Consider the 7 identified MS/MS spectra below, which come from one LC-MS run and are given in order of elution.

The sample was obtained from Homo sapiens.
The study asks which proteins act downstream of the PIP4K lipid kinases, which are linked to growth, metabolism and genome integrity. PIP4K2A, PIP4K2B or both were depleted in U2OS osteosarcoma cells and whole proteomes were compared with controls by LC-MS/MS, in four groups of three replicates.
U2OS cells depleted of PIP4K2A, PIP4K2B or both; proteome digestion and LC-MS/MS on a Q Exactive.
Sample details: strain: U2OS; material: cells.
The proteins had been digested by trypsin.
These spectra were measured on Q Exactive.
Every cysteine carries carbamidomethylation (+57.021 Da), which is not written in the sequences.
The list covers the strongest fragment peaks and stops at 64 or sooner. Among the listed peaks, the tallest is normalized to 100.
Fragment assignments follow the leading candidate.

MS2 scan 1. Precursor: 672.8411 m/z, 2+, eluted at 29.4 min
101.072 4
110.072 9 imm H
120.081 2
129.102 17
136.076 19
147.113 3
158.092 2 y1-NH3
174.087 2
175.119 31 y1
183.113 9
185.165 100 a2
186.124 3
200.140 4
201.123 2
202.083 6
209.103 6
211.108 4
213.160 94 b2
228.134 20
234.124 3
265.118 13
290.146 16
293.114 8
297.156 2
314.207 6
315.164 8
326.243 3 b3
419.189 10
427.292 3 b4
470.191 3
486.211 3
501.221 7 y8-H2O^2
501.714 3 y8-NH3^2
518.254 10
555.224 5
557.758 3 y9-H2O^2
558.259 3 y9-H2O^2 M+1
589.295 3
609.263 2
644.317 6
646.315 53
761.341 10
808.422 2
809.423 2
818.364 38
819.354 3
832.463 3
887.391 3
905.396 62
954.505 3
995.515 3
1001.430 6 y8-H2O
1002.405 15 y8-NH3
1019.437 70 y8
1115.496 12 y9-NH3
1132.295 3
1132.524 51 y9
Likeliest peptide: VLLTHEVMCSR
Chance of being right: 90%
Formula: C56H97N17O17S2 | Share of listed intensity explained: 52% | Bonds covered: 4 of 10 | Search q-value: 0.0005 | Protein match: Transcription factor COE2 (EBF2, Q9HAK2) | Location: 152-162 | Residues whose order the peaks leave open: V1-L2, H5-S10

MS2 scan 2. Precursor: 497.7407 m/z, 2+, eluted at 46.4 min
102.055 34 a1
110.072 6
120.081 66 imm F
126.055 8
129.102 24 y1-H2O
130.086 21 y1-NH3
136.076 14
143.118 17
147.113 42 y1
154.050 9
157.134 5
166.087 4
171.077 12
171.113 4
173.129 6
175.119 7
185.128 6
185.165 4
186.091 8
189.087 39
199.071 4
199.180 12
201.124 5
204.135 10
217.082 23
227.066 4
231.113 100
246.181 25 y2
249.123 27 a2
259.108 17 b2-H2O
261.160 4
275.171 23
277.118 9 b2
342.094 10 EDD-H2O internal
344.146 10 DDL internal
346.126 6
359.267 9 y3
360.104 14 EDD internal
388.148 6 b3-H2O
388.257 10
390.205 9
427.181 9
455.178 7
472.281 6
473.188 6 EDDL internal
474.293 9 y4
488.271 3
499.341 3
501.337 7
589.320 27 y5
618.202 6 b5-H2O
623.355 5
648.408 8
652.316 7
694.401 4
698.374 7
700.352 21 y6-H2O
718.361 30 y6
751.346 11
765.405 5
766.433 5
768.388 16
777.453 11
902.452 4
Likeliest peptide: EFEDDLVK
Chance of being right: 99%
Formula: C44H67N9O17 | Share of listed intensity explained: 46% | Bonds covered: 6 of 7 | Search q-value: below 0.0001 | Protein match: mRNA cap guanine-N(7) methyltransferase (RNMT, O43148) | Location: 61-68 | Residues whose order the peaks leave open: E1-F2

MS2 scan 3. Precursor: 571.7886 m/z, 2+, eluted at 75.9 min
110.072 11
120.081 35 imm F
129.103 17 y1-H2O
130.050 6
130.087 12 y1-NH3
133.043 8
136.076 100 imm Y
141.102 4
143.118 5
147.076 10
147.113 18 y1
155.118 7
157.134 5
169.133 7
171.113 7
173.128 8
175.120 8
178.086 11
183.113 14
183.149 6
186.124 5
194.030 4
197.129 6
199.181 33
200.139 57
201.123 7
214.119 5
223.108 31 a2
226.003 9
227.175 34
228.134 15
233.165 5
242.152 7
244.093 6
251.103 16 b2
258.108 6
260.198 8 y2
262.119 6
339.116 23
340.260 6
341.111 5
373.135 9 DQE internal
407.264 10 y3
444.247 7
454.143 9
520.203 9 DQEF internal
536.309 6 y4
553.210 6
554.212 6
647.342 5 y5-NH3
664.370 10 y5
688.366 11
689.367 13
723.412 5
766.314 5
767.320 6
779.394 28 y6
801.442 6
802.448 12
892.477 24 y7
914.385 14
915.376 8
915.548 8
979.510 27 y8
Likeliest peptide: YSIDQEFLK
Chance of being right: 99%
Formula: C53H79N11O17 | Share of listed intensity explained: 43% | Bonds covered: 8 of 8 | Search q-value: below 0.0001 | Protein match: Neurolysin, mitochondrial (NLN, Q9BYT8) | Location: 373-381 | Residues whose order the peaks leave open: none

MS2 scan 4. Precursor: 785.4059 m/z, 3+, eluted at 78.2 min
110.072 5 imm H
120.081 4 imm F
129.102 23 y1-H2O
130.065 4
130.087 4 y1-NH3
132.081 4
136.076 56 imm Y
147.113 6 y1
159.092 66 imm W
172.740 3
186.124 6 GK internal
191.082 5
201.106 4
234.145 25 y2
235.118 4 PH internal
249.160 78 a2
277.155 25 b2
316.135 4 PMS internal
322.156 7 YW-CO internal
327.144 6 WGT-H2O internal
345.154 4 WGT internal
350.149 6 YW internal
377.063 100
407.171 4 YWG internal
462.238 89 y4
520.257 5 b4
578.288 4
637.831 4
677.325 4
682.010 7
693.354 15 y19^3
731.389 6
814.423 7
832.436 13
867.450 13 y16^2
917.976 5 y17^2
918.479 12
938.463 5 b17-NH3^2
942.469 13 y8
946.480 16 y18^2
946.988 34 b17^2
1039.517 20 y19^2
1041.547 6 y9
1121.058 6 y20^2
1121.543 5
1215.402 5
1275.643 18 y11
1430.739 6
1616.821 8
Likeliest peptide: IYWGTATTGKPHVAYFVPMSK
Chance of being right: 99%
Formula: C112H164N26O28S | Share of listed intensity explained: 74% | Bonds covered: 11 of 20 | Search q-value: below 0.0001 | Protein match: Tyrosine--tRNA ligase, cytoplasmic (YARS1, P54577) | Location: 38-58 | Residues whose order the peaks leave open: A6-K10, P11-H12, A14-V17, P18-M19

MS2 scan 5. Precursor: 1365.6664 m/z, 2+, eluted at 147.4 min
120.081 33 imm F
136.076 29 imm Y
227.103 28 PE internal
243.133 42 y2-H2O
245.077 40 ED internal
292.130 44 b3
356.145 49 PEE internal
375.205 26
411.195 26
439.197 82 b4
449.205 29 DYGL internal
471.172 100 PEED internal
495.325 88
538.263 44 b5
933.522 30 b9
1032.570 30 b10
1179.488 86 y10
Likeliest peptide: YGAFVKPAVVTVGDFPEEDYGLDEI
Chance of being right: 90%
Formula: C127H184N26O41 | Share of listed intensity explained: 83% | Bonds covered: 6 of 24 | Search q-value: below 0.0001 | Protein match: Tubulin-folding cofactor B (TBCB, Q99426) | Location: 220-244 | Residues whose order the peaks leave open: Y1-A3, K6-V9, T11-F15, P16-I25

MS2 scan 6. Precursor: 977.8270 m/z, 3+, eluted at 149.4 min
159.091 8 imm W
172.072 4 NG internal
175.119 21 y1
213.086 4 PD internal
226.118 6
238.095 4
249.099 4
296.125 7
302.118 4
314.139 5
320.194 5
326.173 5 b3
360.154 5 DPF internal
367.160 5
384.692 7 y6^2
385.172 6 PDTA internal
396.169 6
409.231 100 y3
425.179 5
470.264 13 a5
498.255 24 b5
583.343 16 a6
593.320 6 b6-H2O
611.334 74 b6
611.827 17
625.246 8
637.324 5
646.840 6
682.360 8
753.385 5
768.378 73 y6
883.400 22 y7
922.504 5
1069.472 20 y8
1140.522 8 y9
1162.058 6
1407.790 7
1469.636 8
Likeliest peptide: LPDTALPTLQNGAAVTDLAWDPFDPHR
Chance of being right: 90%
Formula: C132H199N35O41 | Share of listed intensity explained: 77% | Bonds covered: 9 of 26 | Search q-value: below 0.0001 | Protein match: Coronin-7 (CORO7, P57737) | Location: 533-559 | Residues whose order the peaks leave open: L1-D3, T4-A5, P7-L18, P22-D24, P25-H26

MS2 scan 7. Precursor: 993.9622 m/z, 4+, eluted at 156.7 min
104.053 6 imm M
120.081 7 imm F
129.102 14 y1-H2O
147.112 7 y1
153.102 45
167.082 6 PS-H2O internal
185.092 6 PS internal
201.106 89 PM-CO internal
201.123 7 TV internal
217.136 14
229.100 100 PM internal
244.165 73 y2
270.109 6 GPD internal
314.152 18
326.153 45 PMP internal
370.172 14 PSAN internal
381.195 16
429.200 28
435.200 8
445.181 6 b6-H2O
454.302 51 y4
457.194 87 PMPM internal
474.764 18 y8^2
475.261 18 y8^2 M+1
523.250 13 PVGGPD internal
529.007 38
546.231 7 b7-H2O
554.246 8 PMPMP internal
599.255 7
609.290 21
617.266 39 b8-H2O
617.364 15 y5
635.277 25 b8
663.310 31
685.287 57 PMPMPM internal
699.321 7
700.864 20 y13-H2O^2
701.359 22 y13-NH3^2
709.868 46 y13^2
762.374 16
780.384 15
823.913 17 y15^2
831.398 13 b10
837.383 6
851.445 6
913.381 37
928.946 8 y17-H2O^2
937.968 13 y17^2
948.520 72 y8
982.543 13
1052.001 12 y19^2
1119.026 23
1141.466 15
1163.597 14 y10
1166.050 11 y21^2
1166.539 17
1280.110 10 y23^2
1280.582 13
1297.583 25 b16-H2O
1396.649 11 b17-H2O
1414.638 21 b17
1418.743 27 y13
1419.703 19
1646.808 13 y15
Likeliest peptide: GGSGGFTAPVGGPDGTVPMPMPMPMPMPSANTPFSYPLPK
Chance of being right: 90%
Formula: C178H270N42O51S5 | Share of listed intensity explained: 72% | Bonds covered: 14 of 39 | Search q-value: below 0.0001 | Residues whose order the peaks leave open: G1-A8, P9-V10, G11-V17, P18-M19, P20-M21, P22-M23, P24-M25, P26-M27, P28-A30, N31-T32, P33-S35, P37-L38